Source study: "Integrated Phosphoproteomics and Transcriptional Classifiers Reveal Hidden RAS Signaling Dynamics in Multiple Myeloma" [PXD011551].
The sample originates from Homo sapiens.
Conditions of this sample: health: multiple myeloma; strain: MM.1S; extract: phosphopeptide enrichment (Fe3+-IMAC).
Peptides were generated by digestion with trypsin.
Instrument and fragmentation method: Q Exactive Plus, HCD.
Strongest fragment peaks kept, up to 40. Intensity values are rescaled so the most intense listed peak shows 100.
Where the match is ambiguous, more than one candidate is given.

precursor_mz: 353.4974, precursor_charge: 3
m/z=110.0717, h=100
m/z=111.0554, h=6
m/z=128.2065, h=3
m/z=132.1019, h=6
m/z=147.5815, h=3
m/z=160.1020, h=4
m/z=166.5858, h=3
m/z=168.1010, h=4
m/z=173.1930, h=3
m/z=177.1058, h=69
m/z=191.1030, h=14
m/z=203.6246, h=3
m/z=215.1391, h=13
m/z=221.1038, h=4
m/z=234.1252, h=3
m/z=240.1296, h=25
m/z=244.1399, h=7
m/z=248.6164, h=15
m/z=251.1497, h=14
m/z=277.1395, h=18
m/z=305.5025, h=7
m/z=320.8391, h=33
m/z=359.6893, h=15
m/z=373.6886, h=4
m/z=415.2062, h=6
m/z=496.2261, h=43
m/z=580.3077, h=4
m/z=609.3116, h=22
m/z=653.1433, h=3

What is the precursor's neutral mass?
(m/z − 1.00728) × 3 = 1057.470 Da.

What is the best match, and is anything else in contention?
RSHDLHT(ph)L - confident

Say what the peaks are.
immonium H 110.0717
y1 132.1019
b3^2+ 191.1030
y2-98 215.1391
b2 244.1399
b4^2+ 248.6164
int. LH 251.1497
p-98^3+ 320.8391
b6^2+ 373.6886
b7-98^2+ 415.2062
b4 496.2261
y5-98 580.3077
b5 609.3116

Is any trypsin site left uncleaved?
1 missed: after R1.

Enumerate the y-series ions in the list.
y1.